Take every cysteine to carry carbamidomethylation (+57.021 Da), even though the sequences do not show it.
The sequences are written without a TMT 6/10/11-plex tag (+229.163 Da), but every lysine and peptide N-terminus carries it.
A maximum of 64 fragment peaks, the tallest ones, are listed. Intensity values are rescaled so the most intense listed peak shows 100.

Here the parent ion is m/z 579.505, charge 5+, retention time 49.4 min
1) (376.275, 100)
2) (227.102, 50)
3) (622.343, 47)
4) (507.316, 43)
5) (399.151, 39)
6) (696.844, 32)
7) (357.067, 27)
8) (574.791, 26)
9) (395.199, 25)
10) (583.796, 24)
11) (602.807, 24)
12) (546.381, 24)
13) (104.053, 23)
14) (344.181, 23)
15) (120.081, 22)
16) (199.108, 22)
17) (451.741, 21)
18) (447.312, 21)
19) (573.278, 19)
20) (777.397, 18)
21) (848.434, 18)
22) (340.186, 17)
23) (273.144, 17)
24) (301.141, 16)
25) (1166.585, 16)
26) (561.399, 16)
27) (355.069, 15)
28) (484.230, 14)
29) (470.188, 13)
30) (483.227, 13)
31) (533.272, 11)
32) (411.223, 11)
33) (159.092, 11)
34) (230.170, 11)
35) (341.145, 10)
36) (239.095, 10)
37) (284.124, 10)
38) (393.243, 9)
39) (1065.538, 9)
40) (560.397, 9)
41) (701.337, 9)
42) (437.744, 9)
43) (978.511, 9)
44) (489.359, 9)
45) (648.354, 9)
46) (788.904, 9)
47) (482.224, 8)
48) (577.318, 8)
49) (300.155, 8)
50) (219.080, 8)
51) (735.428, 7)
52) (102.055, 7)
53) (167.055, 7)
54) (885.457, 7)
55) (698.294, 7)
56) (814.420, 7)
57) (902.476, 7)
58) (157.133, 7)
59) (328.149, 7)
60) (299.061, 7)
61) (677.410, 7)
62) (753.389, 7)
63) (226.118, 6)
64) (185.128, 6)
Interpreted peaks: y1 +K (376.28), y2 +M (507.32), y3 +D (622.34), y4 +L (735.43), y7 +GDA (978.51), y9++ +PE (602.81), b4++ (395.20), b5 +I (902.48), b5++ (451.74), b6 +Y (1065.54), b6++ (533.27), b7 +T (1166.59), b7++ (583.80), b9++ +PE (696.84), b10++ +I (753.39), b11++ +A (788.90), b7-H2O++ (574.79), int(IA-CO) (157.13), int(IA) (185.13), int(TP) (199.11), int(PE) (227.10), int(PEG) (284.12), int(DAL) (300.16), int(TPE) (328.15), int(PEI) (340.19), int(PEGD) (399.15), int(PEIA) (411.22), int(PEGDA) (470.19), imm(E) (102.06), imm(M) (104.05), imm(F) (120.08), cleaved tag (230.17)
Best match: HFQM(ox)IYTPEIALPEGDALDMK
ID confidence: 0.98
Explained intensity: 63%
Bond coverage: 13 of 20
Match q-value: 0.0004
Taxon: Oceanidesulfovibrio marinus
Precursor neutral mass: 2892.489 Da
Cleavage: one end was not made by the enzyme
Residues the ladder does not order: H1-M4, P8-E9, P13-E14, G15-A17

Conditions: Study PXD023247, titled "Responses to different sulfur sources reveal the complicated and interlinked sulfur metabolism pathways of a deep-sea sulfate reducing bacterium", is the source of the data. Sample origin: Oceanidesulfovibrio marinus. Sample conditions: run type: fraction series; strain: CS1; material: cells. Peptides were produced with trypsin as the protease. Tandem mass spectra were obtained on Q Exactive Plus by means of HCD fragmentation.